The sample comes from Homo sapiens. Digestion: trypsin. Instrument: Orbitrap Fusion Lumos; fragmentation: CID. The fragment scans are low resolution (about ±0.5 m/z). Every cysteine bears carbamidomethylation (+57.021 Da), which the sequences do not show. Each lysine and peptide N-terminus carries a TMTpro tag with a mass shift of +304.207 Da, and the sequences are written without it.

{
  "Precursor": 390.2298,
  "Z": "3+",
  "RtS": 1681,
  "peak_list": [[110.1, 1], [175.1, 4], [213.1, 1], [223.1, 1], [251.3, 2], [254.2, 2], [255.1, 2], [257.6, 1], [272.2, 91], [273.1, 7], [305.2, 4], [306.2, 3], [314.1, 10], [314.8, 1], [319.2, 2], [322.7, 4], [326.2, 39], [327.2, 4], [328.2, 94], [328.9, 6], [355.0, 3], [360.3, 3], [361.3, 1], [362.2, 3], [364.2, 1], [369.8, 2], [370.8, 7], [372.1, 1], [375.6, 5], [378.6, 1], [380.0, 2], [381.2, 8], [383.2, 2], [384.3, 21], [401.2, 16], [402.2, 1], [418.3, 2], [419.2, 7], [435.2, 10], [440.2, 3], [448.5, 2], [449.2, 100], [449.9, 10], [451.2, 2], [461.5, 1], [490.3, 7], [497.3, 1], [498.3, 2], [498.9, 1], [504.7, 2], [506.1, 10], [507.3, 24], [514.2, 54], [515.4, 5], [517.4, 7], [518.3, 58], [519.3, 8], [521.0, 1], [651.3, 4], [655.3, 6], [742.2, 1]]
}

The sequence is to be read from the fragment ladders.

Precursor at m/z 390.2298 and 3+, hence neutral mass 1167.668 Da.

Series: y; read from: C-terminus; start: water plus a proton (19.018):
y1 175.1: +156.1 = R
y2 272.2: +97.1 = P
y3 401.2: +129.0 = E
y4 514.2: +113.0 = L/I
y5 651.3: +137.1 = H
Remaining mass between the last y ion and MH+: 517.4 = a gap (could be G + R, or N + V, after taking off the terminal +304.21, in either order)

Reading from the N-terminal end, the b series starts at a proton (1.007):
b1 362.2: +361.2 = G with the terminal +304.21
b2 419.2: +57.0 = G
b3 518.3: +99.1 = V
b4 655.3: +137.0 = H

Peptide match GGVHIEPR; calc. mass 1167.668 Da. The steps do not tell L from I, so the letters chosen there are not shown by the ladders.

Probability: 0.99
Fragment matches: 175.1 is y1; 254.2 is y2-H2O; 255.1 is y2-NH3; 272.2 is y2; 326.2 is y5²⁺; 328.2 is b4²⁺; 362.2 is b1; 383.2 is y3-H2O; 384.3 is precursor-H2O³⁺; 401.2 is y3; 402.2 is y3 isotope; 419.2 is b2; 440.2 is b6-H2O²⁺; 449.2 is b6²⁺; 490.3 is a3; 514.2 is y4; 515.4 is y4 isotope; 518.3 is b3; 519.3 is b3 isotope; 651.3 is y5; 655.3 is b4